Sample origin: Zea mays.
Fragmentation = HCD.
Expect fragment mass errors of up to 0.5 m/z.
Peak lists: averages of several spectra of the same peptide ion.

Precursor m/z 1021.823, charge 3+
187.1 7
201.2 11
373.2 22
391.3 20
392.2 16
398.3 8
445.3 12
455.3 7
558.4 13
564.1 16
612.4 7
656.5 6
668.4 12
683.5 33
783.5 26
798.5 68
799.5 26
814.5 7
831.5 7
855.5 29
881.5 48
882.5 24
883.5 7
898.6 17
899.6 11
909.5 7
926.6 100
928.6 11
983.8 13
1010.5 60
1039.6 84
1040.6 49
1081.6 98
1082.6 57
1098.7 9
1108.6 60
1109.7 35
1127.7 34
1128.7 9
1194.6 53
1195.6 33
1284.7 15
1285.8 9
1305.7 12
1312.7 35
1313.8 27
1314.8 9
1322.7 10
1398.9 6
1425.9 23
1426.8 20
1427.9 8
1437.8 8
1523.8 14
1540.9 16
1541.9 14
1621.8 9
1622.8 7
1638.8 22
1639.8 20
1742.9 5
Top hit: RIENAVDGAISWLDSNQLAEVDEFEDK - 0.99
Theoretical neutral mass: 3062.4469 Da
Bonds covered: 16 of 26
Order not shown by the fragments: R1-V6, V21-F24, E25-K27
Labelled peaks:
y_3-H2O	373.2
y_3	391.3
b_11 2+	564.1
b_6	683.5
b_7	798.5
b_7 isotope	799.5
b_15 2+	814.5
b_8	855.5
y_7	881.5
y_7 isotope	882.5
a_9	898.6
b_9-NH3	909.5
b_9	926.6
y_8	1010.5
b_10	1039.6
b_10 isotope	1040.6
y_9	1081.6
y_9 isotope	1082.6
a_11	1098.7
b_11-H2O	1108.6
b_11-H2O isotope	1109.7
y_10	1194.6
y_10 isotope	1195.6
a_12	1284.7
y_11-NH3	1305.7
b_12	1312.7
b_12 isotope	1313.8
y_11	1322.7
b_13	1425.9
b_13 isotope	1426.8
y_13	1523.8
b_14	1540.9
b_14 isotope	1541.9
y_14-NH3	1621.8
y_14-NH3 isotope	1622.8
y_14	1638.8
y_14 isotope	1639.8